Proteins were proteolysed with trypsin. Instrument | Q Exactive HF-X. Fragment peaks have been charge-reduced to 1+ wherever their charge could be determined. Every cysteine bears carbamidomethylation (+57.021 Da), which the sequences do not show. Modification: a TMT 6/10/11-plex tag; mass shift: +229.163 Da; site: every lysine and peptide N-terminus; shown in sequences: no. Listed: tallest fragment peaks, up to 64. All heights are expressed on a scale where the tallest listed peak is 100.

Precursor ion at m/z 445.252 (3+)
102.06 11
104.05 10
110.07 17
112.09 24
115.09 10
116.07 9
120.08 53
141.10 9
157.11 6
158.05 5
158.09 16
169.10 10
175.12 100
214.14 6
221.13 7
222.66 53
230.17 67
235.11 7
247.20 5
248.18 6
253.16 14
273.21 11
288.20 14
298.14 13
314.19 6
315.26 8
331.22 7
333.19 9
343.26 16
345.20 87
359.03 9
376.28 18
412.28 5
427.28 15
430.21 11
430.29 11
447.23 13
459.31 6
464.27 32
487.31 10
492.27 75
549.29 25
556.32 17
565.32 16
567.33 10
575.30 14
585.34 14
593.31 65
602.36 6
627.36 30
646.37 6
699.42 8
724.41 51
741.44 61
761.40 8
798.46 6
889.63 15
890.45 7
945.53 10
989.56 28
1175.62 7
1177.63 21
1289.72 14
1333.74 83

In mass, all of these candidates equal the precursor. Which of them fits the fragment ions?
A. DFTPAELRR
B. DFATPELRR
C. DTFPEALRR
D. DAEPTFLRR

Answer: A (DFTPAELRR). Counting the matched b and y ions gives 10 for A, 8 for B, 8 for C and 6 for D.

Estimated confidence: 99%
Peak identities: imm. E 102.06, imm. R-NH3 112.09, imm. F 120.08, PA-CO internal 141.10, y1-H2O 157.11, y1-NH3 158.09, PA internal 169.10, y1 175.12, y3-NH3²⁺ 214.14, y3²⁺ 222.66, tag ion 230.17, PAE internal 298.14, y2-NH3 314.19, y2 331.22, b1 345.20, y3-NH3 427.28, a2 464.27, b2 492.27, y4-NH3 556.32, a3 565.32, PAELR internal 567.33, b3-H2O 575.30, b3 593.31, y5-NH3 627.36, y6-NH3 724.41, y6 741.44, b5 761.40, b6 890.45, y8 989.56, prec 1333.74